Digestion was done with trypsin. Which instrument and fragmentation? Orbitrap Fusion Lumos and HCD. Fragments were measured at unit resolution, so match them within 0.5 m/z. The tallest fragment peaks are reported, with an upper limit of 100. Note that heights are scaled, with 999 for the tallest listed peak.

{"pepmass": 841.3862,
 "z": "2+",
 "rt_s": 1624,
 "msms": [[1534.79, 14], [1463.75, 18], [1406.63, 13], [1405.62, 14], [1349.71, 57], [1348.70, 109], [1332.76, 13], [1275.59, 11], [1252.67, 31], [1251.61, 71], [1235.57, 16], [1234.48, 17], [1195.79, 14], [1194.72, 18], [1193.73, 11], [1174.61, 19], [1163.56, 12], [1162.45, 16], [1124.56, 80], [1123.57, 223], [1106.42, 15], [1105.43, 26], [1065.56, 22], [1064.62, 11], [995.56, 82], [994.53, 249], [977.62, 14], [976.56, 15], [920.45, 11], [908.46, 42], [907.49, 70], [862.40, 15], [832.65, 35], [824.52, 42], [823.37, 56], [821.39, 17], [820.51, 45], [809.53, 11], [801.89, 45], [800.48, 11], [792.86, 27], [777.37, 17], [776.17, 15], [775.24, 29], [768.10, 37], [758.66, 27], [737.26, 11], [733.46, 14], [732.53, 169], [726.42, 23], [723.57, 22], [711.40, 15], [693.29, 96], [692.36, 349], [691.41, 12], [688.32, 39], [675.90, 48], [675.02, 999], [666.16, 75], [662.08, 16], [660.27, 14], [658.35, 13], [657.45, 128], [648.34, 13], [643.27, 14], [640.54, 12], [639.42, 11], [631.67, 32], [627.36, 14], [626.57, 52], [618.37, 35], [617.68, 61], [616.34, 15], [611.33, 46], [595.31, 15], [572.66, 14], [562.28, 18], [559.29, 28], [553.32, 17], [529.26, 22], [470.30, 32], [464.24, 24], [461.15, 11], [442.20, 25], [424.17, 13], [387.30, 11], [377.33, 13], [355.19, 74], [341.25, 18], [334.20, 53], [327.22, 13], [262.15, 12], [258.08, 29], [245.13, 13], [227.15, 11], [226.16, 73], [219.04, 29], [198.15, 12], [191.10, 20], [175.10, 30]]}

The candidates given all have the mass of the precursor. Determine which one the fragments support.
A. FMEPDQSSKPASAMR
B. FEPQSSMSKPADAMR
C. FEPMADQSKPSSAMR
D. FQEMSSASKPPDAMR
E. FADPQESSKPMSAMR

Candidate E: FADPQESSKPMSAMR. b and y ions matched to peaks: 7 for A, 9 for B, 12 for C, 8 for D and 24 for E.

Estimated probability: 99%
Explained peaks: 175.10 (y1), 464.24 (y4), 692.36 (y6), 820.51 (y7), 907.49 (y8), 994.53 (y9), 1123.57 (y10), 1251.61 (y11), 626.57 (y11++), 1348.70 (y12), 675.02 (y12++), 732.53 (y13++), 768.10 (y14++), 219.04 (b2), 334.20 (b3), 559.29 (b5), 688.32 (b6), 775.24 (b7), 191.10 (a2), 832.65 (precursor-H2O++), 693.29 (y6 13C), 776.17 (b7 13C), 821.39 (y7 13C), 908.46 (y8 13C), 995.56 (y9 13C), 1124.56 (y10 13C), 1252.67 (y11 13C), 1349.71 (y12 13C)